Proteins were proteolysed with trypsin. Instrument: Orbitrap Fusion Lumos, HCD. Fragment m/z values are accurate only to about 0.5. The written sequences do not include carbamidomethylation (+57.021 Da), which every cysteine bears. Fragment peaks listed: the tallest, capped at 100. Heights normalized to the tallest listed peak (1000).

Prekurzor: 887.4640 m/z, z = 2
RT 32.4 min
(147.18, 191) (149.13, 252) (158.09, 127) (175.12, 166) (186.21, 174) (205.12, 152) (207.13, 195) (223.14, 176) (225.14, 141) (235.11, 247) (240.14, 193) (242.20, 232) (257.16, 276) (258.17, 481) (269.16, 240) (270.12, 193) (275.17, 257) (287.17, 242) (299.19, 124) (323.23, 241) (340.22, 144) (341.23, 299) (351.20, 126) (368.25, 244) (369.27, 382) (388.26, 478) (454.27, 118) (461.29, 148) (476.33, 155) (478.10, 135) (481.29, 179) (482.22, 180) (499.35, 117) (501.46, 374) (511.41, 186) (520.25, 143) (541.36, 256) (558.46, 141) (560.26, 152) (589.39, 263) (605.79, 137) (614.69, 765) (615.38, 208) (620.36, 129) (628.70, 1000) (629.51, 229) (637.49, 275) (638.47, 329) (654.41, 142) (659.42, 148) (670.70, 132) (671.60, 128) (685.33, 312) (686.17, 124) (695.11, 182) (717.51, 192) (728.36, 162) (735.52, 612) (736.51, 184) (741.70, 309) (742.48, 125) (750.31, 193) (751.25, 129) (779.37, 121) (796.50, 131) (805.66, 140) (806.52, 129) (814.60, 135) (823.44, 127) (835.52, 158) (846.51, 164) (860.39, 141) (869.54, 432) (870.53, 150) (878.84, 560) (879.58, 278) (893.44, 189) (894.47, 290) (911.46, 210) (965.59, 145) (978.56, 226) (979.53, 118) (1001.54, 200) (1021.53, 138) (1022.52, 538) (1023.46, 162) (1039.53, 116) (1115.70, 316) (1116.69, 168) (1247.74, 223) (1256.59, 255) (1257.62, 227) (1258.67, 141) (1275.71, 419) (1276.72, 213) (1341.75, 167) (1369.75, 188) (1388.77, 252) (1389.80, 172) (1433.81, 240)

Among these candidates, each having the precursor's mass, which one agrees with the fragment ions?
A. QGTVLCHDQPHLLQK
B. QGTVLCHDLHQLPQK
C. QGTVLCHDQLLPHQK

The answer is A.

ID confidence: 0.99
Fragment annotation: 147.18 is y1 +K, 275.17 is y2 +Q, 388.26 is y3 +L, 501.46 is y4 +L, 638.47 is y5 +H, 735.52 is y6 +P, 978.56 is y8 +DQ, 1115.70 is y9 +H, 558.46 is y9^2, 1275.71 is y10 +C, 1388.77 is y11 +L, 695.11 is y11^2, 186.21 is b2 +QG, 287.17 is b3 +T, 499.35 is b5 +VL, 659.42 is b6 +C, 796.50 is b7 +H, 911.46 is b8 +D, 1039.53 is b9 +Q, 258.17 is y2-NH3, 717.51 is y6-H2O, 846.51 is y7-NH3, 269.16 is b3-H2O, 368.25 is b4-H2O, 369.27 is b4-NH3, 481.29 is b5-H2O, 779.37 is b7-NH3, 893.44 is b8-H2O, 894.47 is b8-NH3, 1021.53 is b9-H2O, 1022.52 is b9-NH3, 1256.59 is b11-NH3, 158.09 is a2, 878.84 is p-H2O^2, 736.51 is y6 13C, 979.53 is y8 13C, 1023.46 is b9-NH3 13C, 1116.69 is y9 13C, 1257.62 is b11-NH3 13C, 1276.72 is y10 13C, 1389.80 is y11 13C